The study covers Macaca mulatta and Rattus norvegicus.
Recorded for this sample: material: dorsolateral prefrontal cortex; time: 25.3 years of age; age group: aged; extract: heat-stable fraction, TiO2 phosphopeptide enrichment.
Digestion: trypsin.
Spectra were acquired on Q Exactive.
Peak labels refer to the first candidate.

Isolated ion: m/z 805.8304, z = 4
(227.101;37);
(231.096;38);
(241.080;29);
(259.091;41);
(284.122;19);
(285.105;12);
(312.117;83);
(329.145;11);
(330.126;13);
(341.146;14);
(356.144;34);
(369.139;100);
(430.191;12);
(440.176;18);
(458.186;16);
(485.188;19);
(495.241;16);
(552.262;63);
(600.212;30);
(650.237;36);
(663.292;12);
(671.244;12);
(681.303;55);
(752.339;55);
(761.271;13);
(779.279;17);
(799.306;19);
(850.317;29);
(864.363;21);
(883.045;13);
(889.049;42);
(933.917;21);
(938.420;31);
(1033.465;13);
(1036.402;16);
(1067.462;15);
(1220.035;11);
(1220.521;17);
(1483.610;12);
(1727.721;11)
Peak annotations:
- y6, 650.237
- y7, 779.279
- y8, 850.317
- y9, 1036.402
- b2, 259.091
- b3, 330.126
- b5, 458.186
- y5-H3PO4, 495.241
- y6-H3PO4, 552.262
- y7-H3PO4, 681.303
- y7-H2O, 761.271
- y8-H3PO4, 752.339
- y9-H3PO4, 938.420
- y10-H3PO4, 1067.462
- y14-H3PO4, 1483.610
- y18-H3PO4^2, 933.917
- y20-H3PO4^2, 1033.465
- b2-H2O, 241.080
- b3-H2O, 312.117
- b4-H2O, 369.139
- b5-H2O, 440.176
- a2, 231.096
- a5, 430.191
- int PE, 227.101
- int EAGA, 329.145
- int PEE, 356.144
- int PEEE, 485.188
- int PEEED, 600.212
- int PEEEDA, 671.244
Candidate: EEAGAPEEEDAQGPTKADTEEWAEGGGHS[Phospho]R, 90%
Modified residues: phosphorylation on S29
Calculated monoisotopic mass: 3219.2902 Da
Error: +0.7 ppm
Matched intensity: 82%
Backbone bonds with an ion: 7 of 29
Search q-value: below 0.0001
Precursor neutral mass: 3219.292 Da
Order not fixed by the main ion series: G4-A5, P6-E21, G25-R30